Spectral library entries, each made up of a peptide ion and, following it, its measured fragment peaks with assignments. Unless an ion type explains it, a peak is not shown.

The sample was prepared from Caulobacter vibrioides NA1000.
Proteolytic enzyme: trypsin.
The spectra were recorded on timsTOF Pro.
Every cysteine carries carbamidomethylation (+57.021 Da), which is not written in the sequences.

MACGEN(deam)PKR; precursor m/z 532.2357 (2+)
203.087	5	b2
314.163	8	y5-NH3^2+
363.114	16	b3
400.267	38	y3
420.145	7	b4
497.286	3	y4-H2O
515.300	6	y4
523.727	5	prec-NH3^2+
549.182	5	b5
644.338	24	y5
701.351	100	y6
844.365	11	y7-NH3
861.381	88	y7
932.423	54	y8
Conf.: 0.99

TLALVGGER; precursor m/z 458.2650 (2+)
286.171	3	b3
343.162	3	internal-VGGE
361.181	1	y3
399.262	3	b4
401.181	5	y4-NH3
418.202	46	y4
499.266	3	y5-H2O
500.243	3	y5-NH3
517.280	45	y5
613.339	3	y6-NH3
630.354	56	y6
701.393	100	y7
Conf.: 0.99

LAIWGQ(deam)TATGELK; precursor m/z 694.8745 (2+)
272.176	2	internal-IW-CO
298.215	26	b3
300.171	15	internal-IW
428.227	2	internal-AIWG
446.263	7	y4
484.296	5	b4
537.259	22	y10-H2O^2+
541.314	2	b5
546.269	31	y10^2+
547.307	20	y5
600.332	6	y6-H2O
602.807	16	y11^2+
618.346	4	y6
638.323	4	y12^2+
670.358	3	b6
686.368	6	prec-NH3^2+
719.398	16	y7
754.386	4	b7-NH3
771.400	3	b7
848.441	18	y8
888.427	3	y9-NH3
905.453	100	y9
1091.535	56	y10
1204.627	2	y11
1275.663	3	y12
Conf.: 0.99

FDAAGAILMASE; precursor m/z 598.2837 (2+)
235.090	78	y2
263.098	24	b2
306.129	45	y3
355.235	20	internal-GAIL
387.163	31	b4-H2O
405.177	20	b4
419.159	17	y4-H2O
437.166	37	y4
444.186	28	b5-H2O
462.197	17	b5
515.231	32	b6-H2O
533.233	64	b6
550.252	85	y5
628.312	41	b7-H2O
645.317	72	y6-H2O
759.400	100	b8
773.385	33	y8-H2O
961.474	37	b10
Conf.: 0.99